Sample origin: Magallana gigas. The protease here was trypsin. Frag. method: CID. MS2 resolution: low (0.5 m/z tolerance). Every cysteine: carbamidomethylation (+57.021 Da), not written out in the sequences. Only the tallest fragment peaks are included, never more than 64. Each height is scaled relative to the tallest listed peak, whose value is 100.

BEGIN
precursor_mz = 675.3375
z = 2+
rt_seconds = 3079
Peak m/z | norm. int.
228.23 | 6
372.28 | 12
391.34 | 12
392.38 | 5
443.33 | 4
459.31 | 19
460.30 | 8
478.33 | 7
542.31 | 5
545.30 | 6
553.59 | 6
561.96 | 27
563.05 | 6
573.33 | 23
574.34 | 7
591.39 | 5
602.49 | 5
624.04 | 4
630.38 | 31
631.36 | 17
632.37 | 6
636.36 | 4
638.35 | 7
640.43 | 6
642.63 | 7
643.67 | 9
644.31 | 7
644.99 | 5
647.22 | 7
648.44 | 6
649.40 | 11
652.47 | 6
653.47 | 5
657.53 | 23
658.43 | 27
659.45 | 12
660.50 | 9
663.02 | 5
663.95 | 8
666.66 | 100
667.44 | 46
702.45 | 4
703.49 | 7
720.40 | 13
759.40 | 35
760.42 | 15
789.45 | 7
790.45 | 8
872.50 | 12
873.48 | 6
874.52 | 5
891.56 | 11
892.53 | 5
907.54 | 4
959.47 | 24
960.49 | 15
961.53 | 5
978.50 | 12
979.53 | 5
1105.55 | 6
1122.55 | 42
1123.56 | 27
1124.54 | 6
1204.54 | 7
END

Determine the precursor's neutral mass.
The expression (m/z − 1.00728) × 2 evaluates to 1348.660 Da.

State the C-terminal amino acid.
Lysine, i.e. K.

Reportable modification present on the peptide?
The answer is no.

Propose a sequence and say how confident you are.
NIYSIEGNSPQK
Match confidence: firm, 99%

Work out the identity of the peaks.
228.23 [b(2)], 372.28 [y(3)], 391.34 [b(3)], 459.31 [y(4)], 478.33 [b(4)], 561.96 [y(10)++], 573.33 [y(5) or b(5)-H2O], 591.39 [b(5)], 630.38 [y(6)], 666.66 [prec-H2O++], 702.45 [b(6)-H2O], 703.49 [b(6)-NH3], 720.40 [b(6)], 759.40 [y(7)], 872.50 [y(8)], 891.56 [b(8)], 892.53 [b(8) 13C], 959.47 [y(9)], 978.50 [b(9)], 979.53 [b(9) 13C], 1105.55 [y(10)-NH3], 1122.55 [y(10)], 1123.56 [y(10) 13C]

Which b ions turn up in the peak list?
b2, b3, b4, b5, b6, b8 and b9.